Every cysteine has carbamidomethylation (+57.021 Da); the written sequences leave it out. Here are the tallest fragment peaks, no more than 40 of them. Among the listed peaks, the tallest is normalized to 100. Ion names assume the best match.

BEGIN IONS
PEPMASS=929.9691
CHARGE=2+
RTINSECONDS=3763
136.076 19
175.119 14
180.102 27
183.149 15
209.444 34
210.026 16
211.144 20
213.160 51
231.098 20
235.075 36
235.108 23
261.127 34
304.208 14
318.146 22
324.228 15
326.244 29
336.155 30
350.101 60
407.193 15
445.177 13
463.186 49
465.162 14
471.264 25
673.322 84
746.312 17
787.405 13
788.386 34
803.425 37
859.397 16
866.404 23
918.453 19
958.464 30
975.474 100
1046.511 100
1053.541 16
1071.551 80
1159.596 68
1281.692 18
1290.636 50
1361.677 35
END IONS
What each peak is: y(2) +DP 231.10, y(4) +M(+15.99)S 465.16, y(7) +PII 788.39, b(2) +VL 213.16, b(3) +I 326.24, b(8) 787.41, b(10) +GN 958.46, b(11) +L 1071.55, b(13) +PI 1281.69, y(6)-H2O 673.32, b(11)-H2O 1053.54, int LPI 324.23, int M(+15.99)SD 350.10, int IM(+15.99)SD 463.19, int PIIM(+15.99) 471.26
Rank 1: VLIMGSGEGNLPIIM(+15.99)SDP
Chance of being right: 90%
Modified residues: oxidation on M15
Formula: C80H135N19O27S2
Precursor mass error: +1.1 ppm
Explained intensity: 40%
Cleavages seen: 8 of 17
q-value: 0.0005
Protein's organism: Synechocystis sp.
Order not fixed by the main ion series: V1-L2, M4-E8, G9-N10, P12-I13, M15-S16, D17-P18

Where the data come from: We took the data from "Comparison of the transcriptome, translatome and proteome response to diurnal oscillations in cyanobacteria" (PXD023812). Organism: Synechocystis sp. PCC 6803 substr. GT-I. Sample conditions: strain: PCC 6803 substrain GT-I; material: cells; medium: BG-11; setting: turbidostat photobioreactor, artificial day-night light regime, 7% CO2. Proteolytic enzyme: trypsin. Fragmentation: HCD; instrument: Q Exactive HF.